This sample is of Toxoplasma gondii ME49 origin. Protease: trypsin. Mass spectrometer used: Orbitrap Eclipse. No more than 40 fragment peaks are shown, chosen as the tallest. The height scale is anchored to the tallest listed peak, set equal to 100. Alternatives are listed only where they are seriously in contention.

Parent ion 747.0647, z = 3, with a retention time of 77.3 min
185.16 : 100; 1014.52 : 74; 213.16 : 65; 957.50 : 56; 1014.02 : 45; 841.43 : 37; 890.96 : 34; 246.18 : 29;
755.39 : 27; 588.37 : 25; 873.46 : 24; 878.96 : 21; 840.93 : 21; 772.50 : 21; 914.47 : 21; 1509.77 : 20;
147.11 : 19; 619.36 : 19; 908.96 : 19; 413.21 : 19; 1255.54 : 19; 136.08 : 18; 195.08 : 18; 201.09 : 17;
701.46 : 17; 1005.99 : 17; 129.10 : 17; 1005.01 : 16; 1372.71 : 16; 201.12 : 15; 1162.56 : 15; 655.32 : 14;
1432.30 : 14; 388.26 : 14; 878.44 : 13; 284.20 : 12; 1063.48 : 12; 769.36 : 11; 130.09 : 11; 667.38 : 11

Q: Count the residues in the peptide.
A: Length: 21 residues.

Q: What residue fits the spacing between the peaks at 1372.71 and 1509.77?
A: The two peaks differ by 137.06; this matches histidine (H), residue mass 137.06.

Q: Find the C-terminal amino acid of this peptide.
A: Lysine, symbol K.

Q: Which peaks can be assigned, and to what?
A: 147.11 y1 +K | 246.18 y2 +V | 388.26 y4 +AA | 588.37 y6 +SL | 701.46 y7 +I | 772.50 y8 +A | 1372.71 y13 | 1509.77 y14 +H | 755.39 y14(2+) | 1014.02 y19(2+) | 213.16 b2 +VL | 284.20 b3 +A | 129.10 y1-18 | 130.09 y1-17 | 1005.01 y19-18(2+) | 185.16 a2 | 201.09 internal-AE | 201.12 internal-IS | 1014.52 y19(2+)+i

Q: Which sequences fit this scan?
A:
1. VLAEAFVHNENNEAISLAAVK - 99%

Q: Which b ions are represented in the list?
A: b2 and b3.

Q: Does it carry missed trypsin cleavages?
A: Missed sites: 0.

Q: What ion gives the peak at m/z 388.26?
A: At m/z 388.26 the ion is y4, which denotes the last 4 residues (AAVK), charge 1+.